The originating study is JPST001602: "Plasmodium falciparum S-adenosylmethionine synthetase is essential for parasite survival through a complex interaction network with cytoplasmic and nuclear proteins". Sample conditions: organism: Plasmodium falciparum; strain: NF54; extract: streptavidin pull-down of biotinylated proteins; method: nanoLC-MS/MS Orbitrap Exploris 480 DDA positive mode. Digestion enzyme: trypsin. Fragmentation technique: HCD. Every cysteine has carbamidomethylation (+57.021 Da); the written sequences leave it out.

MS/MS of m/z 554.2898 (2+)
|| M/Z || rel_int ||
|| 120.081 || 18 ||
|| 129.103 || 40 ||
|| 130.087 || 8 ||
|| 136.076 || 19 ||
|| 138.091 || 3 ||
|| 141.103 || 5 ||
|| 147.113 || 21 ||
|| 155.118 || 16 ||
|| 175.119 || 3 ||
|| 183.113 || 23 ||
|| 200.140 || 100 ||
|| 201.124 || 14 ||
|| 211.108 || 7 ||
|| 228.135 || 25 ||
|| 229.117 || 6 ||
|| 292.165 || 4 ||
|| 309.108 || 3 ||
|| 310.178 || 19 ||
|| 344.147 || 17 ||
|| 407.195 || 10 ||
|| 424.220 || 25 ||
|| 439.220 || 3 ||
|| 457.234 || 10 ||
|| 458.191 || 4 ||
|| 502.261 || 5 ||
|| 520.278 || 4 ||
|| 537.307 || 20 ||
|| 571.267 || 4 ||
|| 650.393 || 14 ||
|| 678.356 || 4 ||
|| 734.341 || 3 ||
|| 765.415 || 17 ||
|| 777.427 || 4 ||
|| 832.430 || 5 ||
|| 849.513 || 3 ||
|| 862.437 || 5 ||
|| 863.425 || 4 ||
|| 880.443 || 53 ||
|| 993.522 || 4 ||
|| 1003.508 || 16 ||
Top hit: NLDDILNYK, 0.99
PTMs: none | Molecular formula: C49H78N12O17 | Calculated mass: 1106.5608 Da
Ions assigned:
mz,ion
200.140,a2
880.443,y7
129.103,y1-H2O
228.135,b2
424.220,y3
147.113,y1
537.307,y4
310.178,y2
136.076,imm(Y)
765.415,y6
344.147,internal LDD
201.124,internal LD-CO
650.393,y5
407.195,y3-NH3
457.234,internal LDDI
130.087,y1-NH3
211.108,b2-NH3
229.117,internal LD
862.437,y7-H2O
458.191,b4
292.165,y2-H2O
993.522,y8
520.278,y4-NH3
863.425,y7-NH3
571.267,b5